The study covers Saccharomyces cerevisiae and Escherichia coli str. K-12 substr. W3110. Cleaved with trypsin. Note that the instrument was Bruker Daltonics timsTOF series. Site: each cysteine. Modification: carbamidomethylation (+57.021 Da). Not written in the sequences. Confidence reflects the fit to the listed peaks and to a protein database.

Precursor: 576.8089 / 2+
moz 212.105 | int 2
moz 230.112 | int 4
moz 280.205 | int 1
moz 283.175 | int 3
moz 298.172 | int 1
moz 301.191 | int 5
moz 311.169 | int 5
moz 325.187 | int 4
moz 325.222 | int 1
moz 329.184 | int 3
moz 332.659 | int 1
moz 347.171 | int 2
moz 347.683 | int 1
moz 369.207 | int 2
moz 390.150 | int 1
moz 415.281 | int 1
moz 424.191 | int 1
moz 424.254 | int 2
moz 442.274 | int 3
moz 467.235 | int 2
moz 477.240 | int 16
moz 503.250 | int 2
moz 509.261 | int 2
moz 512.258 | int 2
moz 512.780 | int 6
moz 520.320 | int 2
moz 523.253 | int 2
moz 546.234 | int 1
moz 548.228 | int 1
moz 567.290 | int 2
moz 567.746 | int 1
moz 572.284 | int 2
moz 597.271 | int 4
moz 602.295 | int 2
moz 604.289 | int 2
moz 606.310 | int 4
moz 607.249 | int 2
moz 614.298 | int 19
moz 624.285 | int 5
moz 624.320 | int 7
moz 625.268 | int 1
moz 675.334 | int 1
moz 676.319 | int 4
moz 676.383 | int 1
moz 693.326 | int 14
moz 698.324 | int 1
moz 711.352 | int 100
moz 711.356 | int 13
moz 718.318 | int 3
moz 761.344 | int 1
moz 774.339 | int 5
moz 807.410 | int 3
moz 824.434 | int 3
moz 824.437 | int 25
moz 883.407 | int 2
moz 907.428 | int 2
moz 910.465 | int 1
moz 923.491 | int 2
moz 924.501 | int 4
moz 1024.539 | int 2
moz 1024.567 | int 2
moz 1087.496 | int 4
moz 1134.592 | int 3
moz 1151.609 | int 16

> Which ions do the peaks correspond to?
y5 (477.240); y6 +H (614.298); y7 +P (711.352); y8 +L (824.437); y9 +V (923.491); y10 +T (1024.567); y10^2 (512.780); b3 +GAT (230.112); b4 +V (329.184); b5 +L (442.274); b7 +PH (676.383); y6-17 (597.271); y7-18^2 (347.171); y8-17 (807.410); b3-18 (212.105); b4-18 (311.169); b5-18 (424.254); int PHGTGR (606.310)

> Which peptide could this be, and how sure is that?
GATVLPHGTGRS (99%)

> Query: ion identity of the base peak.
The signal at m/z 711.352 corresponds to y7, namely the last 7 residues (PHGTGRS), charge 1+.

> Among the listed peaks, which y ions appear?
y5, y6, y7, y8, y9 and y10.